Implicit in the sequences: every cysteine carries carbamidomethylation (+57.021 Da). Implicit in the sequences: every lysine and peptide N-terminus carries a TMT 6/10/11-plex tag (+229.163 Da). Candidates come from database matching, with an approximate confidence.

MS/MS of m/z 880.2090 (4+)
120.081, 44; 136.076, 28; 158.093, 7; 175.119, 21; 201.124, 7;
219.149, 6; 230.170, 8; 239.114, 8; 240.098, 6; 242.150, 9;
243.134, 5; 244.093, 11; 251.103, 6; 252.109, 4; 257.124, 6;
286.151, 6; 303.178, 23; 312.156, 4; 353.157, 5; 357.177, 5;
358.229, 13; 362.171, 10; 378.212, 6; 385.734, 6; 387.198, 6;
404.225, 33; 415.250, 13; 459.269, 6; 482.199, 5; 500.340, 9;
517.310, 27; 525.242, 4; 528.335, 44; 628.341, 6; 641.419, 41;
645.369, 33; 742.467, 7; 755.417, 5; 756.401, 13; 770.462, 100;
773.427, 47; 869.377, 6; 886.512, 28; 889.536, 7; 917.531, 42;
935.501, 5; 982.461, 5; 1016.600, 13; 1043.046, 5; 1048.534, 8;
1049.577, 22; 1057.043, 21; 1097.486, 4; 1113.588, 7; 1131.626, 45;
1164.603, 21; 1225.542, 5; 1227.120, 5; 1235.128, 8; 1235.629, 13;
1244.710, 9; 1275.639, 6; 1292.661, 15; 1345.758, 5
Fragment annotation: 175.119: y_1+ +R, 303.178: y_3+ +GA, 404.225: y_4+ +T, 517.310: y_5+ +L, 645.369: y_6+ +Q, 773.427: y_7+ +Q, 886.512: y_8+ +L, 1049.577: y_9+ +Y, 1164.603: y_10+ +D, 1292.661: y_11+ +Q, 358.229: b_1+ +Q, 415.250: b_2+ +G, 528.335: b_3+ +L, 641.419: b_4+ +L, 770.462: b_5+ +E, 917.531: b_6+ +F, 1016.600: b_7+ +V, 1131.626: b_8+ +D, 1244.710: b_9+ +I, 1345.758: b_10+ +T, 935.501: b_15++, 1057.043: b_17++ +NE, 1113.588: b_18++ +I, 1235.128: b_20++ +QD, 158.093: y_1-NH3+, 286.151: y_3-NH3+, 387.198: y_4-NH3+, 628.341: y_6-NH3+, 755.417: y_7-H2O+, 756.401: y_7-NH3+, 378.212: y_7-H2O++, 1275.639: y_11-NH3+, 1048.534: b_17-NH3++, 500.340: a_3+, 742.467: a_5+, 889.536: a_6+, 239.114: int HT, 242.150: int IQ, 243.134: int LE, 244.093: int NE, 252.109: int NH, 257.124: int QQ, 353.157: int TNH, 357.177: int NEI, 362.171: int FVD, 482.199: int HTNE, 120.081: imm F, 136.076: imm Y, 230.170: cleaved tag, 1235.629: b_20++ iso1
Peptide call: QGLLEFVDITATNHTNEIQDYLQQLTGAR (confidence 99%)
Precursor mass error: +0.5 ppm
Intensity explained: 92%
From protein: Glutaredoxin-1 (GLRX, P35754)
Location: 40-68
Taxon: Homo sapiens

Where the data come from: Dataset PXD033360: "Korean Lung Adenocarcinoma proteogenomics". Material from Homo sapiens was analysed. Experimental condition: material: lung tissue; clinical group: never-smoker lung adenocarcinoma without EGFR or ALK alteration; extract: tryptic peptides, high-pH reversed-phase fraction, global proteome; fraction: 10. The protease used was trypsin. Fragmentation was carried out by HCD, with Q Exactive as the instrument.